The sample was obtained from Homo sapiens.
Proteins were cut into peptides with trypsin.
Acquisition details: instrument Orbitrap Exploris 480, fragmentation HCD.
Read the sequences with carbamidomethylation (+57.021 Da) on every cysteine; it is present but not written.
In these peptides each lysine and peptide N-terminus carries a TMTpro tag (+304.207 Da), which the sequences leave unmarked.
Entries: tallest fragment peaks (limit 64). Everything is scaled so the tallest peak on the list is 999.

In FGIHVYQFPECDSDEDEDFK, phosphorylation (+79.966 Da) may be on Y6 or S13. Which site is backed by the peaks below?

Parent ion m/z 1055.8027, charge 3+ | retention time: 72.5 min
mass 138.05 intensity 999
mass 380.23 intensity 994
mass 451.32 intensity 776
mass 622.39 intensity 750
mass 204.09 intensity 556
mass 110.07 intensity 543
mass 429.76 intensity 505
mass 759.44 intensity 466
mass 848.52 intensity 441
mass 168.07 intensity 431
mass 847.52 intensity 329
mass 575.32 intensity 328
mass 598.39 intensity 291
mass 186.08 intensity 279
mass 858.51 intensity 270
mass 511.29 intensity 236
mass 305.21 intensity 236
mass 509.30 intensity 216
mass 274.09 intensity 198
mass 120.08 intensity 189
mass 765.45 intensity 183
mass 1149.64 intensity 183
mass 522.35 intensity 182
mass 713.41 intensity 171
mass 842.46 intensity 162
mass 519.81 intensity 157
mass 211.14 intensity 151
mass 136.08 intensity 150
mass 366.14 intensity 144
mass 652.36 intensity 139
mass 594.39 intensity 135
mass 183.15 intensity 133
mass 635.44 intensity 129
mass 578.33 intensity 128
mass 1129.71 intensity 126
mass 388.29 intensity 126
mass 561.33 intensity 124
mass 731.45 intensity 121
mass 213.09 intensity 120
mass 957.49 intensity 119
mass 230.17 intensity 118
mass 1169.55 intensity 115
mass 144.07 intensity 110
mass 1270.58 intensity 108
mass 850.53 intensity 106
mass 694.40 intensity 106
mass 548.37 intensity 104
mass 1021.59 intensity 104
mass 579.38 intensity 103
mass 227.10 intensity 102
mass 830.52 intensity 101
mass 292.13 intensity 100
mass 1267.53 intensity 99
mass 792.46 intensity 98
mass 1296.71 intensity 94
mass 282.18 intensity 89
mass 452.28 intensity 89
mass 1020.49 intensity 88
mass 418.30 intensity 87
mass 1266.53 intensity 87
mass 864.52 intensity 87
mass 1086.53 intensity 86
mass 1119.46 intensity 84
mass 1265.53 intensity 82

ion(s): b6++ at 511.29, b7++ at 575.32 and b7 at 1149.64 | fits: S13 | does not fit: Y6. FGIHVYQFPECDS(ph)DEDEDFK, modified at S13.

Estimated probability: 0.99
Identified fragments: 451.32: y1 | 598.39: y2 | 713.41: y3 | 842.46: y4 | 957.49: y5 | 1086.53: y6 | 452.28: b1 | 509.30: b2 | 622.39: b3 | 759.44: b4 | 380.23: b4++ | 858.51: b5 | 429.76: b5++ | 1021.59: b6 | 511.29: b6++ | 1149.64: b7 | 575.32: b7++ | 1296.71: b8 | 1270.58: y8-H3PO4 | 594.39: a3 | 731.45: a4 | 830.52: a5 | 227.10: internal-PE | 292.13: internal-YQ | 110.07: immonium H | 120.08: immonium F | 136.08: immonium Y | 305.21: cleaved tag